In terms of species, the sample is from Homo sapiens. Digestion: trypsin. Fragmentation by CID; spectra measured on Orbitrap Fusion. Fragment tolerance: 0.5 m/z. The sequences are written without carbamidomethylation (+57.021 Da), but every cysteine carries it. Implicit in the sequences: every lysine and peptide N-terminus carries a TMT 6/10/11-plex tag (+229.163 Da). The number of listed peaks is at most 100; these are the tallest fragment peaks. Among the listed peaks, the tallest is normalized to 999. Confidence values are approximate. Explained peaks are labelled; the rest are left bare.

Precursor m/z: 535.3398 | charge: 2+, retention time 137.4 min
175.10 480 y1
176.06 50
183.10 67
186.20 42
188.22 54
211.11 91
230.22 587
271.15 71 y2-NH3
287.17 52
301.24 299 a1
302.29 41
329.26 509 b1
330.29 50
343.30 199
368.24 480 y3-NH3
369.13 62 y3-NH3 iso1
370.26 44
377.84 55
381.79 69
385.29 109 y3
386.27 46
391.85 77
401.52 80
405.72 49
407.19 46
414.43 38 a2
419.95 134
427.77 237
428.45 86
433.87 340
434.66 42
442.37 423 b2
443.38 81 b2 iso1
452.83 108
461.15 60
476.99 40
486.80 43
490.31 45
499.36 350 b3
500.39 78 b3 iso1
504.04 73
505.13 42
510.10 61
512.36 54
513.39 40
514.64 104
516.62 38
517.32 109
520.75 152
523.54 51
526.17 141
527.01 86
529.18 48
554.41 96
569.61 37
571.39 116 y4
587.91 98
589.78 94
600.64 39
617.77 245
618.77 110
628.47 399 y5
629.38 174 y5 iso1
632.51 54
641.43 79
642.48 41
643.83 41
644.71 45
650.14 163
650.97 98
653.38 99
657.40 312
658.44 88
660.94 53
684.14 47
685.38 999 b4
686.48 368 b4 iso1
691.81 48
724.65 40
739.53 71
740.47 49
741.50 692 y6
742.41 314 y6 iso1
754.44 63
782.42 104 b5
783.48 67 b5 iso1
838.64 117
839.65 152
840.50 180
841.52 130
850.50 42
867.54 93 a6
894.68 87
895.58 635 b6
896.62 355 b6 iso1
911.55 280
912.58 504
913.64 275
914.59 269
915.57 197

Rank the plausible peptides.
VLGWPLR, 0.99

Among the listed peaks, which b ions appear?
b1, b2, b3, b4, b5 and b6.

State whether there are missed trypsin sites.
Zero missed sites.